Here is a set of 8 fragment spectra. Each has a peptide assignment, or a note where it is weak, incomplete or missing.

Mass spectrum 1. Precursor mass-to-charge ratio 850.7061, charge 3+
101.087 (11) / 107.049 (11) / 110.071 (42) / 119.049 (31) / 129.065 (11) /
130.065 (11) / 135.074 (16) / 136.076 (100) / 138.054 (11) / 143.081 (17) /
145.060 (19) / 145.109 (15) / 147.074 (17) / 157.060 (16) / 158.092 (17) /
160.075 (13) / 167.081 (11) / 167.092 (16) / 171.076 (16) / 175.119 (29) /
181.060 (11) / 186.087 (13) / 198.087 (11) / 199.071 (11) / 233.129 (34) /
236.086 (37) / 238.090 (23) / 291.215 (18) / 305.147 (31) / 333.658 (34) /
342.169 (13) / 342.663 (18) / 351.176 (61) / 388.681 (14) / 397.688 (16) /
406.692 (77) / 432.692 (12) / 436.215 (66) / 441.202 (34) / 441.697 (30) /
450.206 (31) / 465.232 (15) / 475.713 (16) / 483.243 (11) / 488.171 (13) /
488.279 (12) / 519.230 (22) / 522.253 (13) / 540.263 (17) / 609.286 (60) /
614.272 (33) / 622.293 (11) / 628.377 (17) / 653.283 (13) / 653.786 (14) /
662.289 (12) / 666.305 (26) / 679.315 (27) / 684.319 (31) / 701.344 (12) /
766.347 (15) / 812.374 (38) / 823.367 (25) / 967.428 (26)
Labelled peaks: 175.119 y1; 436.215 y4; 622.293 y5; 679.315 y6; 766.347 y7; 823.367 y8; 967.428 y10; 614.272 y12²⁺; 483.243 b3; 540.263 b4; 684.319 b6; 342.663 b6²⁺; 812.374 b7; 406.692 b7²⁺; 450.206 b8²⁺; 662.289 b12²⁺; 158.092 y1-NH3; 465.232 b3-H2O; 522.253 b4-H2O; 609.286 b5-H2O; 305.147 b5-H2O²⁺; 666.305 b6-H2O; 333.658 b6-H2O²⁺; 397.688 b7-H2O²⁺; 441.202 b8-H2O²⁺; 441.697 b8-NH3²⁺; 653.283 b12-H2O²⁺; 145.060 internal-GS; 186.087 internal-GQ; 110.071 imm(H); 136.076 imm(Y); 145.109 intact tag; 653.786 b12-H2O²⁺ isotope
Peptide candidates:
1) (itraq4)-H(cam)GSGSGQSSSYSPYGSGSGWSSSR - 0.70

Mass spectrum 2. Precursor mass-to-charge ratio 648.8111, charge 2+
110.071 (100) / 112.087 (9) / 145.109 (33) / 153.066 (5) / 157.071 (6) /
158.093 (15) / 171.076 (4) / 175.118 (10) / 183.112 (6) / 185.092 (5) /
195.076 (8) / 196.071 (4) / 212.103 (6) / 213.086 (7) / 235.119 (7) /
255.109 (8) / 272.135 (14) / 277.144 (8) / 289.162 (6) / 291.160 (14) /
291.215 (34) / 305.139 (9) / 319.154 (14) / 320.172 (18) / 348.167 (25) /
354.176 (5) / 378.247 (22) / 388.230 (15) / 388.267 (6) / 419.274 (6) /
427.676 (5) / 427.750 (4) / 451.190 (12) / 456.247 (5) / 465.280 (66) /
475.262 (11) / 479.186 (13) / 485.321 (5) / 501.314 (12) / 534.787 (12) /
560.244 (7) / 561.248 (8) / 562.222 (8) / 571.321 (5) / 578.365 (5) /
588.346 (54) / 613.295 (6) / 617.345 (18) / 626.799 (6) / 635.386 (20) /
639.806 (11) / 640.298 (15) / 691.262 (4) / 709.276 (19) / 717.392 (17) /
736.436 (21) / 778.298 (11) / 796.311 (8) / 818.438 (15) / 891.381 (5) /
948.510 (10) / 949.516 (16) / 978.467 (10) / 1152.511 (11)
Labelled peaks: 175.118 y1; 289.162 y2; 388.230 y3; 501.314 y4; 588.346 y5; 717.392 y6; 818.438 y7; 978.467 y8; 319.154 b1; 479.186 b2; 709.276 b4; 796.311 b5; 158.093 y1-NH3; 272.135 y2-NH3; 571.321 y5-NH3; 562.222 b3-H2O; 691.262 b4-H2O; 778.298 b5-H2O; 891.381 b6-H2O; 291.160 a1; 451.190 a2; 639.806 precursor-H2O²⁺; 640.298 precursor-NH3²⁺; 112.087 imm(R-NH3); 145.109 intact tag
Peptide candidates:
1) (itraq4)-C(pam)C(cam)TESLVNR - 0.90

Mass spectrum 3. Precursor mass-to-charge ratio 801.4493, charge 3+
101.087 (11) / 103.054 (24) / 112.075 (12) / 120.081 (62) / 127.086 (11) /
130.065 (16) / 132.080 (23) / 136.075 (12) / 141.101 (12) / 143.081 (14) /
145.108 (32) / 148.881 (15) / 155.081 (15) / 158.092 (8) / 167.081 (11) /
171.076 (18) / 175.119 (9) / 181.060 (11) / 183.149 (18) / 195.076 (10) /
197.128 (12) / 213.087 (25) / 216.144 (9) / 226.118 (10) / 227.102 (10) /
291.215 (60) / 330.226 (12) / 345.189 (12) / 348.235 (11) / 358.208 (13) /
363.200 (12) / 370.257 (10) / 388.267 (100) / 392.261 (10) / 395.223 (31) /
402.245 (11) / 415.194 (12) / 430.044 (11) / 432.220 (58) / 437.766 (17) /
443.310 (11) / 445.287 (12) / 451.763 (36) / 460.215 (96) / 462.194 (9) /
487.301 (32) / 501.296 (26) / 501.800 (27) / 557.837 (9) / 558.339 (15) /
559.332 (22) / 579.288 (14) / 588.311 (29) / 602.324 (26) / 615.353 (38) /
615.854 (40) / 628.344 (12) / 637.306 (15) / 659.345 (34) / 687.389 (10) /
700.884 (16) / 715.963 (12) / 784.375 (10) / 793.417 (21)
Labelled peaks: 175.119 y1; 432.220 y3; 579.288 y4; 793.417 y6; 216.144 b1; 345.189 b2; 460.215 b3; 395.223 b5²⁺; 451.763 b6²⁺; 501.296 b7²⁺; 557.837 b8²⁺; 158.092 y1-NH3; 415.194 y3-NH3; 443.310 internal-GK(itraq4)L; 558.339 internal-N(deam)GK(itraq4)L; 120.081 imm(F); 145.108 intact tag; 501.800 b7²⁺ isotope
Peptide candidates:
1) (itraq4)-AEN(deam)GK(itraq4)LVINGNPITIFQER - 0.99

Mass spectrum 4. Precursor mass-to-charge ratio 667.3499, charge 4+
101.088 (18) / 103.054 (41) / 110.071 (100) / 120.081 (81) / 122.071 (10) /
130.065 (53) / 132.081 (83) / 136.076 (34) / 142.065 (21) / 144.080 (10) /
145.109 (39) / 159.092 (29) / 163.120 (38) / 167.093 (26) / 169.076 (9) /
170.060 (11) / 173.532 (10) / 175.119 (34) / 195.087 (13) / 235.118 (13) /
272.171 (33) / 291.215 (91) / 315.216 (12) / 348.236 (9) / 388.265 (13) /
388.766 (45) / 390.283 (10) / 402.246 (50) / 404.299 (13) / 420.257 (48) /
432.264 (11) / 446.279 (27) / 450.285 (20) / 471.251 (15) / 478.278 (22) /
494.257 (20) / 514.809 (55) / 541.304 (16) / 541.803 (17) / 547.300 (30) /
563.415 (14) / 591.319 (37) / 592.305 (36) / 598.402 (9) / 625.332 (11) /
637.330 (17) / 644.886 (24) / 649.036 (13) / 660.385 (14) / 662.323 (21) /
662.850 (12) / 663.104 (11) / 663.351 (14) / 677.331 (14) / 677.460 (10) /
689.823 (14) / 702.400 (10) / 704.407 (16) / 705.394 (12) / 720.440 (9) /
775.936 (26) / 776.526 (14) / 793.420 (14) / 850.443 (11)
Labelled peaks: 291.215 y1; 563.415 y2; 677.460 y3; 776.526 y4; 388.766 y4²⁺; 446.279 y5²⁺; 514.809 y6²⁺; 644.886 y8²⁺; 702.400 y9²⁺; 775.936 y10²⁺; 625.332 y13³⁺; 315.216 b2; 478.278 b3; 793.420 b6; 850.443 b7; 494.257 b8²⁺; 689.823 b11²⁺; 547.300 b4-H2O; 660.385 b5-H2O; 450.285 a3; 662.850 precursor-H2O⁴⁺; 663.104 precursor-NH3⁴⁺; 167.093 internal-GH-CO; 195.087 internal-GH; 110.071 imm(H); 120.081 imm(F); 136.076 imm(Y); 145.109 intact tag; 663.351 precursor-NH3⁴⁺ isotope
Peptide candidates:
1) (itraq4)-VAYSLN(deam)GHEFDFIHDVNK(itraq4)K(itraq4) - 0.99

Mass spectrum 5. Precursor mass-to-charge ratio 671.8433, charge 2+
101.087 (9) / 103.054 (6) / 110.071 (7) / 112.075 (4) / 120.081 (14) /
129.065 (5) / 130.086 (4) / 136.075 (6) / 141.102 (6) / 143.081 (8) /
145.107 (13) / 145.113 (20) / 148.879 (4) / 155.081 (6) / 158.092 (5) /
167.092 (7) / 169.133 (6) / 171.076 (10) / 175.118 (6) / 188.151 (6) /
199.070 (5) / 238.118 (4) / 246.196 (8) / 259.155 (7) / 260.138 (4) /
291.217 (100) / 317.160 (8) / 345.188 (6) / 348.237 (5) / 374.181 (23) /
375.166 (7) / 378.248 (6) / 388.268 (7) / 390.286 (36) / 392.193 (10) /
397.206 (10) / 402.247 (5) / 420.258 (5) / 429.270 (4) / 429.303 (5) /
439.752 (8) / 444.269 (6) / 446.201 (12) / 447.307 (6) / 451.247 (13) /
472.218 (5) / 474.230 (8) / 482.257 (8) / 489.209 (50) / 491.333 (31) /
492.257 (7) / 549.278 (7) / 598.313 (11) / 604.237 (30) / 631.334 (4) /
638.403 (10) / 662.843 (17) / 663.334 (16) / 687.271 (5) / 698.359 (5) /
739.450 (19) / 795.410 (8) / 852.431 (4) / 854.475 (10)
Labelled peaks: 291.217 y1; 390.286 y2; 491.333 y3; 638.403 y4; 739.450 y5; 854.475 y6; 259.155 b1; 374.181 b2; 489.209 b3; 604.237 b4; 687.271 b5-H2O; 662.843 precursor-H2O²⁺; 663.334 precursor-NH3²⁺; 120.081 imm(F)
Peptide candidates:
1) (itraq4)-NDN(deam)DTFTVK(itraq4) - 0.90
2) (itraq4)-N(deam)DNDTFTVK(itraq4) - 0.10
The fragments leave the site open.

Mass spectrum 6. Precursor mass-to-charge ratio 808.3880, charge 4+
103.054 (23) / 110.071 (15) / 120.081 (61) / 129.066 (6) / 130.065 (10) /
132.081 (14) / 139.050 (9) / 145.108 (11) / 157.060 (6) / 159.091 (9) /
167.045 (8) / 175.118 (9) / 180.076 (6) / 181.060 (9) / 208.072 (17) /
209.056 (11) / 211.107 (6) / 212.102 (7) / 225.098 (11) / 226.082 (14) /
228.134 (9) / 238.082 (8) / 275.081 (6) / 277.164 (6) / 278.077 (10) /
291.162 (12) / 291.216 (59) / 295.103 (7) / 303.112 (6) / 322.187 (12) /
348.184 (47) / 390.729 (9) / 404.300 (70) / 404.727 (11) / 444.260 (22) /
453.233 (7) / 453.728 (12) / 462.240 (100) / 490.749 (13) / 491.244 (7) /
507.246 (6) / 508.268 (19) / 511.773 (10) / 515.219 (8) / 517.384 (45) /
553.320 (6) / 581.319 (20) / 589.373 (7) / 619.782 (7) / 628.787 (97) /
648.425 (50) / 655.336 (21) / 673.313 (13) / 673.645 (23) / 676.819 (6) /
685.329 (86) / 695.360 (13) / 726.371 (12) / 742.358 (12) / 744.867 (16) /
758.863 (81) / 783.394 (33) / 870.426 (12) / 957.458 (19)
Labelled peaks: 175.118 y1; 322.187 y2; 508.268 y3; 655.336 y4; 726.371 y5; 783.394 y6; 870.426 y7; 957.458 y8; 742.358 b5; 507.246 b7²⁺; 628.787 b9²⁺; 685.329 b10²⁺; 758.863 b11²⁺; 491.244 y3-NH3; 619.782 b9-H2O²⁺; 676.819 b10-NH3²⁺; 129.066 internal-GA; 228.134 internal-VQ; 275.081 internal-NC(cam); 303.112 internal-C(cam)AA; 515.219 internal-DRDQ; 120.081 imm(F); 159.091 imm(W); 145.108 intact tag
Peptide candidates:
1) (itraq4)-FSTFDRDQDLFVQNC(cam)AALSSGAFWFR via the M+1 peak - 0.95

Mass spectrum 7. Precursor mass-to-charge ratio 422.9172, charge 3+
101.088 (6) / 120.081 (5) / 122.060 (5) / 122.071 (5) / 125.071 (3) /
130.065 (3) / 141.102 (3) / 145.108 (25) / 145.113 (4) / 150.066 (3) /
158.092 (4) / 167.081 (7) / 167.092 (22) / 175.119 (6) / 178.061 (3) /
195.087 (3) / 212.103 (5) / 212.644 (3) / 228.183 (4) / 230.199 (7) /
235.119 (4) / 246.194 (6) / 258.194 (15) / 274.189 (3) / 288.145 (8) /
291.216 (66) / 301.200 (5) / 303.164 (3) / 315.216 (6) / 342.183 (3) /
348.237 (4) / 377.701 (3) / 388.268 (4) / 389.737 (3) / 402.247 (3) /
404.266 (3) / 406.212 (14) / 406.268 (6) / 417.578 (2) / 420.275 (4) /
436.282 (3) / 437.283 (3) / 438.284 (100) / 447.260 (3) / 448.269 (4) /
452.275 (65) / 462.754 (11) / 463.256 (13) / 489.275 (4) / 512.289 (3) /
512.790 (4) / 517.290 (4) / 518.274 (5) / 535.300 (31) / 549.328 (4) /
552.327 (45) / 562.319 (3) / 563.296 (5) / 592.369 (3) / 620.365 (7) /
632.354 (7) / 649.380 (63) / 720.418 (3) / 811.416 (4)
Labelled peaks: 175.119 y1; 489.275 y4; 342.183 y5²⁺; 377.701 y6²⁺; 811.416 y7; 406.212 y7²⁺; 462.754 y8²⁺; 512.289 y9²⁺; 389.737 b6²⁺; 158.092 y1-NH3; 145.108 intact tag; 463.256 y8²⁺ isotope
Peptide candidates:
1) (itraq4)-VVLGAH(cam)NLSR - 0.40

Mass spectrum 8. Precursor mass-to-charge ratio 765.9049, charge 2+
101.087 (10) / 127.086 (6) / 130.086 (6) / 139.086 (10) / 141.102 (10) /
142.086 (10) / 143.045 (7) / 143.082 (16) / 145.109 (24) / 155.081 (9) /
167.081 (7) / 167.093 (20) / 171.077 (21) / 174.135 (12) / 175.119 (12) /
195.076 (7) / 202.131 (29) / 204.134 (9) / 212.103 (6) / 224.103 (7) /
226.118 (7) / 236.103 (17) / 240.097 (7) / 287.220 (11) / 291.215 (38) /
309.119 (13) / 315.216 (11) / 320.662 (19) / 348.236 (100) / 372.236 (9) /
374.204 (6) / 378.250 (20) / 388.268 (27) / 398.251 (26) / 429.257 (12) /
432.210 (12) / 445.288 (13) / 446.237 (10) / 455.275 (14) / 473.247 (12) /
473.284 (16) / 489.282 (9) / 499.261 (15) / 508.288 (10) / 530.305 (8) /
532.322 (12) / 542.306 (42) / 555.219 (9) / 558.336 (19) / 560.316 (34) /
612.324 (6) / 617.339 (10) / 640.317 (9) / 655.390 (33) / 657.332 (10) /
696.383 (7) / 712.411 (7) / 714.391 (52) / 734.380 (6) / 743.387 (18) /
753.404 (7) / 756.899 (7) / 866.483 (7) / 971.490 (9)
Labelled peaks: 291.215 y1; 348.236 y2; 617.339 y5; 714.391 y6; 202.131 b1; 315.216 b2; 473.284 b4; 560.316 b5; 971.490 b10; 446.237 y3-NH3; 696.383 y6-H2O; 398.251 b3-H2O; 455.275 b4-H2O; 542.306 b5-H2O; 174.135 a1; 287.220 a2; 388.268 a3; 445.288 a4; 532.322 a5; 756.899 precursor-H2O²⁺; 127.086 internal-PG-CO; 143.082 internal-P(ox)G-CO; 155.081 internal-PG; 171.077 internal-P(ox)G; 145.109 intact tag
Peptide candidates:
1) (itraq4)-GLTGSP(ox)GSPGPDGK(itraq4) - 0.70

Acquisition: Taxonomy: Homo sapiens. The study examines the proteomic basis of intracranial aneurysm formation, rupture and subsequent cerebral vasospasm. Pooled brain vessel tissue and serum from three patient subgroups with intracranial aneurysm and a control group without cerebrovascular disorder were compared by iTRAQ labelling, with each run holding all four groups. Recorded for this sample: material: brain vessel tissue; groups in itraq mix: control and three intracranial aneurysm subgroups (pooled). Protease for the digest: trypsin. Tandem mass spectra were obtained on LTQ Orbitrap by means of HCD fragmentation.